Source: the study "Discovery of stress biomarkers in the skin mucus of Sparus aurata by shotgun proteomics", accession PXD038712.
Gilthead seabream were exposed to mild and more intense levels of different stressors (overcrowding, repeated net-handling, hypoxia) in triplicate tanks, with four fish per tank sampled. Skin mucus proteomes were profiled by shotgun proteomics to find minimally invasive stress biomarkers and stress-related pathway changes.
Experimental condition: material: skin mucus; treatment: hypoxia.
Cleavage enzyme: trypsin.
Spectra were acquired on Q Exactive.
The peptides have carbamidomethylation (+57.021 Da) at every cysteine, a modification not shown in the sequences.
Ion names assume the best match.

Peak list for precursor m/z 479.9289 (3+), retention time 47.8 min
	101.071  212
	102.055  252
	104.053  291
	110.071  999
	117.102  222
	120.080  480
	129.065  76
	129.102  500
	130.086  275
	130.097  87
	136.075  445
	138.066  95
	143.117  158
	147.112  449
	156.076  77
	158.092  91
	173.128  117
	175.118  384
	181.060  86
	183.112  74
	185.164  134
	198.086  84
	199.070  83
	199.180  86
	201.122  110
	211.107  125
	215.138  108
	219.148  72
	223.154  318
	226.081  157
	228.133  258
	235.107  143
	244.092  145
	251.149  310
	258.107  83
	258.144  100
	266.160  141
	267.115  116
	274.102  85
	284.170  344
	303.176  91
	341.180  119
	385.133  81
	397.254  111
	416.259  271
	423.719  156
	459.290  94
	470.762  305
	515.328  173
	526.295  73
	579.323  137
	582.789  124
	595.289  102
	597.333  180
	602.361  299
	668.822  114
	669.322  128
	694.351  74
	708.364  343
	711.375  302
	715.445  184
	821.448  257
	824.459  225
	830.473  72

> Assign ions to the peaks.
y1 at 147.112; y2 at 284.170; y3 at 397.254; y4 at 526.295; y5 at 597.333; y6 at 711.375; y7 at 824.459; b2 at 228.133; y1-H2O at 129.102; y1-NH3 at 130.086; y2-H2O at 266.160; y5-H2O at 579.323; y6-NH3 at 694.351; b2-NH3 at 211.107; internal SGI at 258.144; internal ESG at 274.102; Imm-Q at 101.071; Imm-E at 102.055; Imm-H at 110.071

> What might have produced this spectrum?
VQESGILNAEIHK (confident, 99%)

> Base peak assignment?
The peak at m/z 110.071 belongs to Imm-H, i.e. the immonium ion of histidine.